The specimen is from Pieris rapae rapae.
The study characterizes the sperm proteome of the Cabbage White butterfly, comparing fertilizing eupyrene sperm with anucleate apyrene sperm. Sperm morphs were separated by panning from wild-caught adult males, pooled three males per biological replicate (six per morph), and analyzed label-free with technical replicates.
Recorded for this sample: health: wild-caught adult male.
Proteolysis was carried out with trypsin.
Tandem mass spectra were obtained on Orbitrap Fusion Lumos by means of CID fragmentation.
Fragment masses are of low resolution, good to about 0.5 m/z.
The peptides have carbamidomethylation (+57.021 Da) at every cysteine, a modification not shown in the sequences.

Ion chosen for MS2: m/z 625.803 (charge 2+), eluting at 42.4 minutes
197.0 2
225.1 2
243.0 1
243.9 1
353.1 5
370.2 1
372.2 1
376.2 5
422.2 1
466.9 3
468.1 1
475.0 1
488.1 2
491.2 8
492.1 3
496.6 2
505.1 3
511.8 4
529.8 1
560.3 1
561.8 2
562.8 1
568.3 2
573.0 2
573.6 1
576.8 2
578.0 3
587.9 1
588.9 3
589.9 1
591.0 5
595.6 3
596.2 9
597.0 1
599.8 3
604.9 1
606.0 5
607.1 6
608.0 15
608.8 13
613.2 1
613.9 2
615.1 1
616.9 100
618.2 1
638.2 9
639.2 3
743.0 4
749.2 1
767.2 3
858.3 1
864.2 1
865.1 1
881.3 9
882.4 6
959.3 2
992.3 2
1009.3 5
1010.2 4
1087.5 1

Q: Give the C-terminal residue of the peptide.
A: Lysine (K).

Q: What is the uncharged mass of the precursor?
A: 1249.591 Da, found by subtracting 1.00728 from the m/z and multiplying the difference by 2.

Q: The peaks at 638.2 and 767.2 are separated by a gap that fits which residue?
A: The gap comes to 129.0. The residue that fits is glutamate (E), residue mass 129.0.

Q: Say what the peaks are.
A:
* 616.9 = p-H2O^2
* 881.3 = y(7)
* 596.2 = b(5)-NH3
* 638.2 = y(5)
* 491.2 = y(4)
* 882.4 = y(7) M+1
* 1009.3 = y(8)
* 376.2 = y(3)
* 353.1 = b(3)-NH3
* 1010.2 = y(8) M+1
* 505.1 = y(8)^2
* 767.2 = y(6)
* 492.1 = y(4) M+1
* 639.2 = y(5) M+1
* 597.0 = b(5)-NH3 M+1

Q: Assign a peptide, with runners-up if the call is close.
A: QIQNEFDTQK
Estimated confidence: very strong, 99%
Alternatives: n/a

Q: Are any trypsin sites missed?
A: No missed cleavages.